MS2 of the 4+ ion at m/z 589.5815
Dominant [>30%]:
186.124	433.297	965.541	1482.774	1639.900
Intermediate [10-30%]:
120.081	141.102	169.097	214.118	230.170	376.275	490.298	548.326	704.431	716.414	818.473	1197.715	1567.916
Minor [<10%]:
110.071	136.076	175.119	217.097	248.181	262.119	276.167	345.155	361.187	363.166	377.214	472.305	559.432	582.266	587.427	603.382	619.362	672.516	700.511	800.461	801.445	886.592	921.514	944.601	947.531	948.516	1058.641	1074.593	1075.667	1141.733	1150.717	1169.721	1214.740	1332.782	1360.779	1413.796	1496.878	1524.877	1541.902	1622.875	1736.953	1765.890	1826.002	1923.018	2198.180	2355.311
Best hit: (tmt)-K(tmt)LWGDRYFDPAN(deam)GK(tmt) (near certain, 99%)
Mods: a TMT 6/10/11-plex tag on the N-terminus, a TMT 6/10/11-plex tag on K1, deamidation on N12 and a TMT 6/10/11-plex tag on K14 | Mass error: -1.0 ppm | Intensity explained: 50% | Bonds covered: 11 of 13 | Neutral mass: 2354.297 Da | Order not shown by the fragments: G4-D5, Y7-F8
Fragment assignments:
120.081	Imm-F
136.076	Imm-Y
141.102	PA-CO internal
169.097	PA internal
230.170	tag ion
376.275	y1
433.297	y2
548.326	y3
559.432	a1
582.266	DRYF internal
587.427	b1
619.362	y4
672.516	a2
700.511	b2
716.414	y5
886.592	b3
1058.641	b5
1197.715	b6-NH3
1214.740	b6
1360.779	b7-NH3
1496.878	a8
1524.877	b8
1622.875	b9-NH3
1639.900	b9
1736.953	b10
1923.018	b12
2355.311	prec

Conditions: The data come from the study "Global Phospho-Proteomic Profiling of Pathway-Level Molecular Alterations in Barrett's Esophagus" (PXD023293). In terms of species, the sample is from Homo sapiens. Sample details: material: esophageal biopsy; multiplexed: Barrett's esophagus, paired adjacent normal and non-Barrett's control biopsies. The sample was digested using trypsin. Measurements were performed with Q Exactive HF-X as the instrument. Fragment m/z values are singly charged equivalents where a charge could be assigned, and as recorded otherwise.